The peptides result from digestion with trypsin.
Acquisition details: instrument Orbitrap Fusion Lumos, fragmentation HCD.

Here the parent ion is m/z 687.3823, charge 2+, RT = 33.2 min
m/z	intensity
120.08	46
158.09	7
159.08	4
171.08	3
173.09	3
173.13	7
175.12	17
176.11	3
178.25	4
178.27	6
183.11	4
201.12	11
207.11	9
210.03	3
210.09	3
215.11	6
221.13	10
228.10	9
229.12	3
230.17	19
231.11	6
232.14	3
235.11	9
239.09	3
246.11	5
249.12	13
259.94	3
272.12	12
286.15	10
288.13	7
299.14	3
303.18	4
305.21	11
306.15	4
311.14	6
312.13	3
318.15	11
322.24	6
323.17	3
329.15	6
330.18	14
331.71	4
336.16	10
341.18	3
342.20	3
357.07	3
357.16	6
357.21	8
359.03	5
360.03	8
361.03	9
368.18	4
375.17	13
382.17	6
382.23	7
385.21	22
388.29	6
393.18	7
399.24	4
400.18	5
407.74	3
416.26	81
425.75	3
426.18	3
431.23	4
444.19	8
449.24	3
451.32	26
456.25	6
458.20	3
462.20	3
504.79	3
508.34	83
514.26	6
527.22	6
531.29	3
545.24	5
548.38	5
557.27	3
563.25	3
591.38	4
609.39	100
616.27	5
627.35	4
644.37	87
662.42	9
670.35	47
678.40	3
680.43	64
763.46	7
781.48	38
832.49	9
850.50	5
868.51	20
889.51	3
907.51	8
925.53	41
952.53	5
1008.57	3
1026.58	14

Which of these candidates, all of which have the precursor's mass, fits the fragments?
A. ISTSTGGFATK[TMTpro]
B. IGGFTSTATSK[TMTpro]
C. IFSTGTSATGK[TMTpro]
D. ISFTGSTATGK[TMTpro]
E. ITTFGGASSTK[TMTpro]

ISFTGSTATGK[TMTpro] (D). b and y ions matched to peaks: 2 for A, 1 for B, 8 for C, 10 for D and 2 for E.

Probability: 0.99
Peak identities: y3 = 609.39 | y2 = 508.34 | y4 = 680.43 | immonium F = 120.08 | y7 = 925.53 | y5 = 781.48 | y1 = 451.32 | y6 = 868.51 | y8 = 1026.58 | b3-H2O = 330.18 | internal-FT = 249.12 | tag ion = 305.21 | b2 = 201.12 | internal-SFT-H2O = 318.15 | internal-SFT = 336.16 | internal-FT-CO = 221.13 | internal-SF-CO = 207.11 | internal-TGS-H2O = 228.10 | internal-SF = 235.11 | y4-H2O = 662.42 | y7-H2O = 907.51 | internal-SFTG = 393.18 | a2 = 173.13 | y5-H2O²⁺ = 382.23 | internal-FTG-H2O = 288.13 | y5-H2O = 763.46 | internal-FT-H2O = 231.11 | y6-H2O = 850.50 | internal-TGS = 246.11 | b4-H2O = 431.23 | internal-FTG = 306.15 | y3-H2O = 591.38 | b2-H2O = 183.11 | internal-TG = 159.08 | y8-H2O = 1008.57 | y8-H2O²⁺ = 504.79 | b4 = 449.24 | y6-H2O²⁺ = 425.75 | internal-TA = 173.09